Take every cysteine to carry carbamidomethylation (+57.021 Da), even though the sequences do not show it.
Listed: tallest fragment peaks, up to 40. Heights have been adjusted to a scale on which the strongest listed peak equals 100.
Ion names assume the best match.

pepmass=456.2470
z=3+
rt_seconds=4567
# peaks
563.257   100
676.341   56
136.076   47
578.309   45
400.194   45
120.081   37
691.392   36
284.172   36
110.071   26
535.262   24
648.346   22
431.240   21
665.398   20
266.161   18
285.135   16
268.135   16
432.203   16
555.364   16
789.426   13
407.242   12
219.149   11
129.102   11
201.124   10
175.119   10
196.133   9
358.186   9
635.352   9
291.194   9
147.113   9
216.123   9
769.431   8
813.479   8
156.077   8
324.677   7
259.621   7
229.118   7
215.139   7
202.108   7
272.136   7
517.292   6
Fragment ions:
110.07	H immonium
120.08	F immonium
129.10	y1-H2O+
136.08	Y immonium
147.11	y1+
216.12	y3++
266.16	y2-H2O+
272.14	b2+
284.17	y2+
285.14	int(FH)
400.19	b3+
431.24	y3+
432.20	int(FFH)
535.26	a4+
563.26	b4+
578.31	y4+
648.35	a5+
676.34	b5+
691.39	y5+
789.43	b6+
Assignment: DRQYLLFFHK, confident
Mods: none; Theoretical neutral mass: 1365.7194 Da; Cleavages seen: 8 of 9; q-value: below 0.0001; Source protein: Calcium uniporter protein, mitochondrial (Mcu, Q3UMR5); Residues: 295-304; Protein's organism: Mus musculus

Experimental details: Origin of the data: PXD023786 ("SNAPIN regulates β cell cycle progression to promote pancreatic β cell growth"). Derived from Mus musculus. Conditions of this sample: strain: Min6; material: pancreatic beta cell line cells; treatment: anti-Flag pull-down; extract: Flag immunoprecipitation eluate. Proteins were digested with trypsin. Instrument: Orbitrap Fusion Lumos; fragmentation: HCD.